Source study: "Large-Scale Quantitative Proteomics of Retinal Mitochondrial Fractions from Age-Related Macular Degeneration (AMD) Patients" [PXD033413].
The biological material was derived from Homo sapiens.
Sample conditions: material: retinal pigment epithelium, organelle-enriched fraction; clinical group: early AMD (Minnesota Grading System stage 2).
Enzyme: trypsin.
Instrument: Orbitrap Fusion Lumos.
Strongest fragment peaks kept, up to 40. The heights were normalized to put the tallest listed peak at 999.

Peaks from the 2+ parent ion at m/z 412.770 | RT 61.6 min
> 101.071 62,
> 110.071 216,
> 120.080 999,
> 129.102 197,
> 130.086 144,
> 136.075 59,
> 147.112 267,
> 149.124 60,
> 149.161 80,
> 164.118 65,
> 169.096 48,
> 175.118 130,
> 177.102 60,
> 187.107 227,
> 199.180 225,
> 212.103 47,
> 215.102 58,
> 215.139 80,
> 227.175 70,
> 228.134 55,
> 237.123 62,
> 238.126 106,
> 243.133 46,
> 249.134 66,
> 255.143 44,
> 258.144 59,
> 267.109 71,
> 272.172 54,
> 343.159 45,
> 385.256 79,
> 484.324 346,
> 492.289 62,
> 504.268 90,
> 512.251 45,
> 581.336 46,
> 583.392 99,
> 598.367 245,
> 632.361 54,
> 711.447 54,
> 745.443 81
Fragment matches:
| m/z | ion |
|---|---|
| 175.118 | y1 +R |
| 484.324 | y4 +PLV |
| 598.367 | y5 +N |
| 711.447 | y6 +L |
| 227.175 | b2 +LL |
| 581.336 | y5-NH3 |
| 199.180 | a2 |
Potential peptides:
* LLNPLVR (0.98)
Modifications: none | Formula: C38H69N11O9 | Bonds covered: 4 of 6 | Source protein: Serine/threonine-protein kinase WNK2 (WNK2, Q9Y3S1) | Order not shown by the fragments: P4-V6